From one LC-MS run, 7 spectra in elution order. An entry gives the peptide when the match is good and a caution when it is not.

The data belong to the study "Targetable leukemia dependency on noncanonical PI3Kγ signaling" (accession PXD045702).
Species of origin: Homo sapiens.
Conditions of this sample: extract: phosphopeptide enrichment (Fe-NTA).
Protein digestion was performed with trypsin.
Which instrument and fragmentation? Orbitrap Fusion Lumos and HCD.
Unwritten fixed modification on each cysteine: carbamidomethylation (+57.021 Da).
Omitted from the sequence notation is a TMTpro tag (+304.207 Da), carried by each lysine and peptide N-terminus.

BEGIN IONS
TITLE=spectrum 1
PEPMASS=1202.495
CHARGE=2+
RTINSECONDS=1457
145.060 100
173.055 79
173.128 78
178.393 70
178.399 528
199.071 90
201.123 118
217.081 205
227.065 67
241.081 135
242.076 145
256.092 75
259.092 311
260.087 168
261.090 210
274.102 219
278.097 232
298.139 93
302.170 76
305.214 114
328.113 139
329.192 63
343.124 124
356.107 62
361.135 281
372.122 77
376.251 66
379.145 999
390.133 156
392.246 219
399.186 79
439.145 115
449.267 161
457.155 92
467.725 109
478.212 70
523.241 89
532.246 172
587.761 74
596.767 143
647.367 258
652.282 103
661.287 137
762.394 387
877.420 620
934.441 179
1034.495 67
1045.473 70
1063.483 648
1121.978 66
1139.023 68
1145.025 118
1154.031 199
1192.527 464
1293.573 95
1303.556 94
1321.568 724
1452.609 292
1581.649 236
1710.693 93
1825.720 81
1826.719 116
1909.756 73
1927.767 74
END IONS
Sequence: SGPTDDGEEEMEEDTVTN(deam)GS - secure
Labelled peaks:
145.06,y2-H2O+
173.06,DG internal
173.13,TV-CO internal
199.07,TD-H2O internal
201.12,TV internal
217.08,TD internal
241.08,EE-H2O internal
256.09,TN(deam)G-H2O internal
259.09,EE internal
260.09,y3-H2O+
261.09,EM internal
274.10,TN(deam)G internal
278.10,y3+
302.17,TVT internal
305.21,whole tag
361.14,y4-H2O+
372.12,EEM-H2O internal
379.15,y4+
390.13,EEM internal
392.25,b1+
449.27,b2+
478.21,y5+
647.37,b4+
762.39,b5+
877.42,b6+
934.44,b7+
1045.47,b8-H2O+
1063.48,b8+
1192.53,b9+
1293.57,a10+
1303.56,b10-H2O+
1321.57,b10+
1452.61,b11+
1581.65,b12+
1710.69,b13+
1825.72,b14+
1826.72,b14+ isotope

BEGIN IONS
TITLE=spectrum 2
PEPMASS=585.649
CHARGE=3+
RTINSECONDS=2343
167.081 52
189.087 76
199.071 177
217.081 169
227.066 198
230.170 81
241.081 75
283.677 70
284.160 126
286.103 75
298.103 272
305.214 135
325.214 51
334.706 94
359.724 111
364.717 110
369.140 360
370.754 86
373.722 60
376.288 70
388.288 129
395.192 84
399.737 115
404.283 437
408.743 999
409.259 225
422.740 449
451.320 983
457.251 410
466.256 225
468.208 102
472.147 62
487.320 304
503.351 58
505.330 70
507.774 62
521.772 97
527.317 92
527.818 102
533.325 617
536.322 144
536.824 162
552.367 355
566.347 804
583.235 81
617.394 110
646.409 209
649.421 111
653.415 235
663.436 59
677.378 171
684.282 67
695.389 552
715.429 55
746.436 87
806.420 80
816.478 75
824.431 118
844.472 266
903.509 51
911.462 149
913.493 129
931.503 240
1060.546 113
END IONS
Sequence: VELS(-h2o)ESEEDK - probable; else VELSE(-h2o)SEEDK - outside chance
Labelled peaks (top candidate):
189.09,ES-CO internal
199.07,S(-h2o)E internal
217.08,ES internal
283.68,y2++
286.10,S(-h2o)ES internal
305.21,whole tag
376.29,a1+
404.28,b1+
451.32,y1+
505.33,a2+
533.33,b2+
566.35,y2+
646.41,b3+
677.38,y3-H2O+
695.39,y3+
715.43,b4+
806.42,y4-H2O+
816.48,a5+
824.43,y4+
844.47,b5+
903.51,a6+
911.46,y5+
913.49,b6-H2O+
931.50,b6+
1060.55,b7+

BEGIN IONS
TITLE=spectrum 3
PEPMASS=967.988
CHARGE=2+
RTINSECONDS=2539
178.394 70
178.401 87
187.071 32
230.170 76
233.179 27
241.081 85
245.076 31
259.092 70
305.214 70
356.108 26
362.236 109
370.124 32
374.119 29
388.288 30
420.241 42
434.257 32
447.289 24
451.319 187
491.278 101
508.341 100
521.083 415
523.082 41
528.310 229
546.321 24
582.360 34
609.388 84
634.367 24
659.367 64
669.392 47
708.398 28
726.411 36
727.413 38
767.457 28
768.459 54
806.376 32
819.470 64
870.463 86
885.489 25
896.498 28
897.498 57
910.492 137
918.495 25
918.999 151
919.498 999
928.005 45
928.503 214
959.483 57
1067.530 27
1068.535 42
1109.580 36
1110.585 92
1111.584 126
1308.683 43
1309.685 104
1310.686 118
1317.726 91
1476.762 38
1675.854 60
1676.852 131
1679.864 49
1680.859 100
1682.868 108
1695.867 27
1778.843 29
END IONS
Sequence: GPS(ph)PTPEDVSMK picked at isotope +2 - uncertain; else GPSPT(ph)PEDVSMK picked at isotope +2 - uncertain
Labelled peaks (top candidate):
305.21,whole tag
362.24,b1+
451.32,y1+
528.31,b3-H3PO4+
582.36,y2+
669.39,y3+
726.41,b5-H3PO4+
727.41,b5-H3PO4+ isotope
768.46,y4+
806.38,b5-H2O+
1067.53,b8-H3PO4+
1068.54,b8-H3PO4+ isotope
1109.58,y7+
1110.59,y7+ isotope
1111.58,y7+ 2nd isotope

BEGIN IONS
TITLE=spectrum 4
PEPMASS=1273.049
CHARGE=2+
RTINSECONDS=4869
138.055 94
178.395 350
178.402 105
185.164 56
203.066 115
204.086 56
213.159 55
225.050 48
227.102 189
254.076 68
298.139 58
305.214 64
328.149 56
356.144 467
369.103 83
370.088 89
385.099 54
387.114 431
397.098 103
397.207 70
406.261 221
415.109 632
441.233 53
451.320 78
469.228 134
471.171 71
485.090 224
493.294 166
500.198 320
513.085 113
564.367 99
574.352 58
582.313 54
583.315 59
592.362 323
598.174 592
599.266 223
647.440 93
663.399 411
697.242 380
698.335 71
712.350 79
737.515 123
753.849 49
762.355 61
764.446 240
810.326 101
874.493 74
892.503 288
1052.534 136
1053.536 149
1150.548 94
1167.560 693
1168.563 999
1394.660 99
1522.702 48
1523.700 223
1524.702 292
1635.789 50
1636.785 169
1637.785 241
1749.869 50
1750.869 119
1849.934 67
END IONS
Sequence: TSVATQCDPEEIIVLS(ph)DS(ph)D picked at isotope +2 - secure
Labelled peaks:
203.07,y2-H3PO4+
305.21,whole tag
356.14,PEE internal
406.26,b1+
469.23,PEEI internal
471.17,DPEE internal
485.09,y4-H3PO4+
493.29,b2+
564.37,a3+
574.35,b3-H2O+
582.31,PEEII internal
583.32,PEEII internal isotope
592.36,b3+
598.17,y5-H3PO4+
663.40,b4+
697.24,y6-H3PO4+
764.45,b5+
810.33,y7-H3PO4+
874.49,b6-H2O+
892.50,b6+
1052.53,b7+
1053.54,b7+ isotope
1167.56,b8+
1168.56,b8+ isotope
1522.70,b11+
1523.70,b11+ isotope
1524.70,b11+ 2nd isotope
1635.79,b12+
1636.79,b12+ isotope
1637.79,b12+ 2nd isotope

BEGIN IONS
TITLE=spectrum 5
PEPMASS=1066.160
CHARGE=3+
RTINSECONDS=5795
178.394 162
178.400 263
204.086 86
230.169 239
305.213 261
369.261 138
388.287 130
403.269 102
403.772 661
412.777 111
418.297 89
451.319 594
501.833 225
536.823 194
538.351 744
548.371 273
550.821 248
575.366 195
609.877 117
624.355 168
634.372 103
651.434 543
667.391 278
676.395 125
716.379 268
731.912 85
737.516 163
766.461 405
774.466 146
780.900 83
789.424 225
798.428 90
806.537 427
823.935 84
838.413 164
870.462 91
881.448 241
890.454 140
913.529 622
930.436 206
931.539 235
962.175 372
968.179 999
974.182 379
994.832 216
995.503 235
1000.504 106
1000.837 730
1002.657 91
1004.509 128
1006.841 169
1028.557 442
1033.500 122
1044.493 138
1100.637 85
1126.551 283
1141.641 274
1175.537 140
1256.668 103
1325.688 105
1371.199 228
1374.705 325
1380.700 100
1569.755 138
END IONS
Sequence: KS(ph)PVFS(ph)DEDS(ph)DLDFDISK - secure
Labelled peaks:
305.21,whole tag
369.26,b1++
403.77,b2-H3PO4++
451.32,y1+
501.83,b4-H3PO4++
538.35,y2+
550.82,b4++
575.37,b5-H3PO4++
624.36,b5++
651.43,y3+
716.38,b7-H3PO4++
737.52,b1+
766.46,y4+
780.90,b8-H3PO4++
806.54,b2-H3PO4+
838.41,b9-H3PO4++
913.53,y5+
1002.66,b4-H3PO4+
1028.56,y6+
1033.50,prec-H3PO4+++
1100.64,b4+
1141.64,y7+
1256.67,y8+
1325.69,y9-H3PO4+
1569.76,y11-H3PO4+

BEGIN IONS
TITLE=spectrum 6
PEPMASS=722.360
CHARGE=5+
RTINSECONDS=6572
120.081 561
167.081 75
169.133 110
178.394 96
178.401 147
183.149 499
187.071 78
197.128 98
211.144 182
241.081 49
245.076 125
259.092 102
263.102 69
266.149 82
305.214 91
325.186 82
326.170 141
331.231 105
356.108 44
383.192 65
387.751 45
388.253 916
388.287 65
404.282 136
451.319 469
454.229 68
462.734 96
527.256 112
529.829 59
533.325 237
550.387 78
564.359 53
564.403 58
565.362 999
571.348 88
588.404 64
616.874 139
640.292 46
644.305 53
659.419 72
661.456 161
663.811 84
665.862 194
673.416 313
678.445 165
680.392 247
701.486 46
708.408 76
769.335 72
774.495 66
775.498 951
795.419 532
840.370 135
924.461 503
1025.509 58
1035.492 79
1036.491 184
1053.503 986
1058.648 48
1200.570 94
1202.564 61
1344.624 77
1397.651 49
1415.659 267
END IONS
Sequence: VEFDEEFSGAPVEGAGEEALT(ph)PSVPINK picked at isotope +1 - secure
Labelled peaks:
120.08,Imm-F
169.13,PV-CO internal
183.15,PI-CO internal
187.07,EG internal
197.13,PV internal
211.14,PI internal
241.08,EE-H2O internal
245.08,DE internal
259.09,EE internal
263.10,FD internal
305.21,whole tag
325.19,PIN internal
326.17,PVE internal
383.19,PVEG internal
388.25,y4++
404.28,b1+
451.32,y1+
454.23,PVEGA internal
529.83,y7++
533.33,b2+
565.36,y2+
571.35,y8-H3PO4++
678.45,y3+
680.39,b3+
775.50,y4+
795.42,b4+
924.46,b5+
1025.51,a6+
1035.49,b6-H2O+
1036.49,b6-H2O+ isotope
1053.50,b6+
1058.65,y7+
1200.57,b7+
1344.62,b9+
1397.65,b10-H2O+
1415.66,b10+

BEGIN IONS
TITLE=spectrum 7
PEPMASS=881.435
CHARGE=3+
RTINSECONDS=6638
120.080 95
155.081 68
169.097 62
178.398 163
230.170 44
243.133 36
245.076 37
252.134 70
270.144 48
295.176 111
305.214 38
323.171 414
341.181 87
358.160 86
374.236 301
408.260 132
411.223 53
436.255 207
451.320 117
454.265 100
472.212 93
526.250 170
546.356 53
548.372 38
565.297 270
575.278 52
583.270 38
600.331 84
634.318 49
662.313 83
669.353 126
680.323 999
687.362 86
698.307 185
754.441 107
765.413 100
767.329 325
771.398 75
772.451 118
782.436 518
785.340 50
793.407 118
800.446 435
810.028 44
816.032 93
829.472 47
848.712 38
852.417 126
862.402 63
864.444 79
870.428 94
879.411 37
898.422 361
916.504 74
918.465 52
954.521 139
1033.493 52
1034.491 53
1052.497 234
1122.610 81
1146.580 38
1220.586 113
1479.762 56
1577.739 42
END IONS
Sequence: QLPADSPGT(ph)PFLDFPVTDSPR picked at isotope +1 - favoured; else QLPADS(ph)PGTPFLDFPVTDSPR picked at isotope +1 - outside chance
Labelled peaks (top candidate):
120.08,Imm-F
305.21,whole tag
546.36,b2+
575.28,y5+
771.40,y7+
829.47,b5+
916.50,b6+
918.47,y8+
1033.49,y9+
1034.49,y9+ isotope
1146.58,y10+